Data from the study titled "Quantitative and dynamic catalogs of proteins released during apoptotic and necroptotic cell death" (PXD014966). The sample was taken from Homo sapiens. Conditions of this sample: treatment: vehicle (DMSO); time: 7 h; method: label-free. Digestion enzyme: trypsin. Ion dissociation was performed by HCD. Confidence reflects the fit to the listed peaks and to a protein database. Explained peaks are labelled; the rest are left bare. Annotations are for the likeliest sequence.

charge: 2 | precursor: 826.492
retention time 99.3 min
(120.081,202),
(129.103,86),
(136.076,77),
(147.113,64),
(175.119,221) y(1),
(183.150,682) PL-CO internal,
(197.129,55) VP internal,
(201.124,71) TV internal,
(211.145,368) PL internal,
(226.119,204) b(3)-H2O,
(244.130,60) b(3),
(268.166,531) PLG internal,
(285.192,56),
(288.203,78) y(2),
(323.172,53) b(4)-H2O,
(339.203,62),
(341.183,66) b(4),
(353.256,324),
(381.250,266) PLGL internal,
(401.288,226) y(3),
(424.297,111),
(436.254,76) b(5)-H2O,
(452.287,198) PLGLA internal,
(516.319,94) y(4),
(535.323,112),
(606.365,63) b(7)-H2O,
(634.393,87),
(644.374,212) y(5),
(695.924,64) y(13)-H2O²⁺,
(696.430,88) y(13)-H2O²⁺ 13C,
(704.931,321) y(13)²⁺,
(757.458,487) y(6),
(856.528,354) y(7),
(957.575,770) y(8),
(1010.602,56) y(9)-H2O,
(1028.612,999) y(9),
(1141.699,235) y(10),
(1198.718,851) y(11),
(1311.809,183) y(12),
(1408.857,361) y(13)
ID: GSVPLGLATVLQDLLR (near certain)
PTMs: none; Molecular formula: C74H130N20O22; Calculated monoisotopic mass: 1650.9669 Da; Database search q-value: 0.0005; Protein match: Charged multivesicular body protein 7 (CHMP7, Q8WUX9); Organism: Homo sapiens; Measured neutral mass: 1650.969 Da; Order taken from the database: G1-V3